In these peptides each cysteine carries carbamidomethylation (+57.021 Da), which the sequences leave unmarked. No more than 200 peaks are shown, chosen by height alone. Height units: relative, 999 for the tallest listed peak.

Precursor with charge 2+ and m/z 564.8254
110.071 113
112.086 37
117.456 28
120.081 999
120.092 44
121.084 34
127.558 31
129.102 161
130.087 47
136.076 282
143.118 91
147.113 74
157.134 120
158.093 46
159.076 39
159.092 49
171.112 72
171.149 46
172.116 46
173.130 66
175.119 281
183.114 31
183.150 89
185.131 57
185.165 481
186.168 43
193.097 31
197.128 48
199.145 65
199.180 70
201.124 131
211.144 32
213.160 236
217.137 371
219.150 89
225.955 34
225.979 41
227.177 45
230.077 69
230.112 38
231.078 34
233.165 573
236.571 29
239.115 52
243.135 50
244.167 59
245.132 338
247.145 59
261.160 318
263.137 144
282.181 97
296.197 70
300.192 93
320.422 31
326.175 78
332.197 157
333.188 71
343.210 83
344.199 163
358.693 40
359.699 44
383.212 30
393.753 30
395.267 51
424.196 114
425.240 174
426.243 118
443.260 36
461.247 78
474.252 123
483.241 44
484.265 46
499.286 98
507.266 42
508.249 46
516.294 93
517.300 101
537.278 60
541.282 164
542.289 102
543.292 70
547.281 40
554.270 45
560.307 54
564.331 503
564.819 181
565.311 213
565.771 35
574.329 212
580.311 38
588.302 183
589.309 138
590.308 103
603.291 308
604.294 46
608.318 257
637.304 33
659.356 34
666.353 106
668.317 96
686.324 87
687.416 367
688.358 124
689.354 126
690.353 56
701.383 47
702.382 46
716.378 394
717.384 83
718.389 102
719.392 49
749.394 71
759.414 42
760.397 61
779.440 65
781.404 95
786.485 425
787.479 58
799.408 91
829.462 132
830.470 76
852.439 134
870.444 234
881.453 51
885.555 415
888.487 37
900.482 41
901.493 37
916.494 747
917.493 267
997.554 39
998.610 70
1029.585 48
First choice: VLSLLEMPAR
Confidence: 0.99
PTMs: none; Monoisotopic mass: 1127.6373 Da; Precursor error: -0.9 ppm; Intensity explained: 23%; Precursor neutral mass: 1127.636 Da; Order not fixed by the main ion series: P8-A9
Ion assignments: y1 175.119; y3 343.210; y4 474.252; y5 603.291; y6 716.378; y6 2+ 358.693; y7 829.462; y8 916.494; y9 1029.585; b2 213.160; b3 300.192; y1-NH3 158.093; b3-H2O 282.181; b4-H2O 395.267; a2 185.165; imm R-NH3 112.086; a2 isotope 186.168; y5 isotope 604.294; y6 isotope 717.384; y7 isotope 830.470; y8 isotope 917.493
Probable second peptide in the scan: MLVVLLQGTR [z=2] - b2 245.132; y3 333.188; b3 344.199; y4 461.247; y5 574.329; y6 687.416; y7 786.485; y8 885.555

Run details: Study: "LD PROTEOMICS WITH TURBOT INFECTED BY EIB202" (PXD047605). Organism of origin: Scophthalmus maximus. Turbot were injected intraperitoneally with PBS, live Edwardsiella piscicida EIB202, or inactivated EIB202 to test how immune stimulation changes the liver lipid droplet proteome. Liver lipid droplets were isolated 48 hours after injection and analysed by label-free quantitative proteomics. Protease used: trypsin. The fragmentation method was HCD, and the measurements were made on Q Exactive HF.